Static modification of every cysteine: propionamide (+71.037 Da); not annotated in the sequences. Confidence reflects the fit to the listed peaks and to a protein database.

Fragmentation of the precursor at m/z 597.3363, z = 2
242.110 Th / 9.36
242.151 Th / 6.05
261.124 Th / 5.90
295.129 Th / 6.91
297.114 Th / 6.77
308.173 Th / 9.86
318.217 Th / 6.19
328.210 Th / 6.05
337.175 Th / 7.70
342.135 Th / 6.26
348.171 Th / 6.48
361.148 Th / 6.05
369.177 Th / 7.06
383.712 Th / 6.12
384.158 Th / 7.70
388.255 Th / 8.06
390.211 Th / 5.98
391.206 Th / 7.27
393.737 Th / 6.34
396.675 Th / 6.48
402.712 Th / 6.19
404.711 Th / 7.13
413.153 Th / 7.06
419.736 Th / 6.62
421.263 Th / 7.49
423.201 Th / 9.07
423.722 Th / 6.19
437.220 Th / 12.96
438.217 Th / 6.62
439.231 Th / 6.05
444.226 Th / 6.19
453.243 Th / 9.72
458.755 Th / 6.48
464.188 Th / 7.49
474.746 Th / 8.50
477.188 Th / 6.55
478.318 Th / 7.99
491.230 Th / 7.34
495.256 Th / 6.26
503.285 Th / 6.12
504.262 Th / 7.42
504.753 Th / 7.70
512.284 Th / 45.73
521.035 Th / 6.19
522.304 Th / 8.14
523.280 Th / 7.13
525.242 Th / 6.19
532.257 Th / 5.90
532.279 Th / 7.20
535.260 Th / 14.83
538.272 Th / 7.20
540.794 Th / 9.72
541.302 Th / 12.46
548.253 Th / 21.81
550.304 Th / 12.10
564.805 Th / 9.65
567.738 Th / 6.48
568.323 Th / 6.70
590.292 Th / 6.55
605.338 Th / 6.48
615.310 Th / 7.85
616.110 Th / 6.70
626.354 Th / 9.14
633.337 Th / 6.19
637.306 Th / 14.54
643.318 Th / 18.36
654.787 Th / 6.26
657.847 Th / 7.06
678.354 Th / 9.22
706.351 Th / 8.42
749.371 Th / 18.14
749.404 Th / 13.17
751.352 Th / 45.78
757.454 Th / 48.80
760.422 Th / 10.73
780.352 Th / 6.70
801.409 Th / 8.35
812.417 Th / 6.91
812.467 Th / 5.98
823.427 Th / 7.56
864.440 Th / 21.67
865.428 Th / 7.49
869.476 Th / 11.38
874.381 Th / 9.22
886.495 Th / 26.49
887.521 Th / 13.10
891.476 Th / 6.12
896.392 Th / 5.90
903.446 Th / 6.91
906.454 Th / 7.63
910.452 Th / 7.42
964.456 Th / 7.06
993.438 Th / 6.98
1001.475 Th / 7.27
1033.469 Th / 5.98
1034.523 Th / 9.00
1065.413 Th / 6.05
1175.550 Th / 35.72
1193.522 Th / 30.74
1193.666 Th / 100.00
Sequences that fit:
1. LGHELQQAGLK	0.99
PTMs: none
Molecular formula: C52H88N16O16
Matched intensity: 29%
Cleavages seen: 8 of 10
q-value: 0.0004
Neutral mass: 1192.658 Da
Stretches of unproven order: G9-K11
Peak annotations: 388.255 y4; 757.454 y7; 886.495 y8; 512.284 y9++; 540.794 y10++; 308.173 b3; 437.220 b4; 550.304 b5; 678.354 b6; 439.231 b8++; 869.476 y8-NH3; 503.285 y9-H2O++; 532.279 b5-H2O; 522.304 a5; 1193.666 p

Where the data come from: Species: Homo sapiens. Experimental condition: material: cerebral cortex; clinical group: Alzheimer disease; extract: sarkosyl-insoluble fraction. Digestion: trypsin. Instrument for these spectra: timsTOF Pro.